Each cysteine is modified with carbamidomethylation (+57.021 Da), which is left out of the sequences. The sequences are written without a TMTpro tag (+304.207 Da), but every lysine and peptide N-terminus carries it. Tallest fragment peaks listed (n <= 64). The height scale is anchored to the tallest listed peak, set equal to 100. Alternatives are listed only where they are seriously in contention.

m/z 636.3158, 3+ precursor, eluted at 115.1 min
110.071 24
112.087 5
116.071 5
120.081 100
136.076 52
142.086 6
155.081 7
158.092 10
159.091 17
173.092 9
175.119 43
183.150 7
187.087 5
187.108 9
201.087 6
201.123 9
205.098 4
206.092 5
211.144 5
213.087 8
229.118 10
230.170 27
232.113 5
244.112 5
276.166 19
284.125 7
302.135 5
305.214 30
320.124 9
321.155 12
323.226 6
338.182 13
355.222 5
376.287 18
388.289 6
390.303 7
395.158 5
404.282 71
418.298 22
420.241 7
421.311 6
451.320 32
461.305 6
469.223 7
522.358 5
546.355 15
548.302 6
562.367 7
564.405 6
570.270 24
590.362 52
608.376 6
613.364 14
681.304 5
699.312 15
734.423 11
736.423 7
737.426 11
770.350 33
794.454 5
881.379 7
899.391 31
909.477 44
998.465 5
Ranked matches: {"VWFGDVEAETMYR": "secure, 99%"}
Mods: only the fixed ones; Chemical formula: C81[13C]7H128N18[15N]2O25S; Error: -0.0 ppm; Matched intensity: 69%; Cleavages seen: 12 of 12; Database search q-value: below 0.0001; Measured neutral mass: 1905.926 Da; Residues the ladder does not order: none
Labelled peaks: R-NH3 immonium = 112.087, F immonium = 120.081, Y immonium = 136.076, y1-NH3 = 158.092, W immonium = 159.091, internal-EA-CO = 173.092, y1 = 175.119, internal-EA = 201.087, internal-VE-CO = 201.123, internal-FG = 205.098, internal-VE = 229.118, internal-AET-H2O = 284.125, internal-AET = 302.135, whole tag = 305.214, internal-FGD = 320.124, y2-NH3 = 321.155, y2 = 338.182, a1 = 376.287, b1 = 404.282, y3 = 469.223, a2 = 562.367, y4 = 570.270, b2 = 590.362, y5-H2O = 681.304, y5 = 699.312, b3 = 737.426, y6 = 770.350, b4 = 794.454, y7-H2O = 881.379, y7 = 899.391, b5 = 909.477, y8 = 998.465

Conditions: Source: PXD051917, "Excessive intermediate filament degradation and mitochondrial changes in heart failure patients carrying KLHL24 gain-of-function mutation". Organism of origin: Homo sapiens. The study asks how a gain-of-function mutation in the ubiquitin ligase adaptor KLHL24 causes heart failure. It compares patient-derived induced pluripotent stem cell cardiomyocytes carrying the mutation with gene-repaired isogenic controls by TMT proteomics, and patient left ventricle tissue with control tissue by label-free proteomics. Protein cleavage by trypsin. Measured on Orbitrap Exploris 480 (HCD).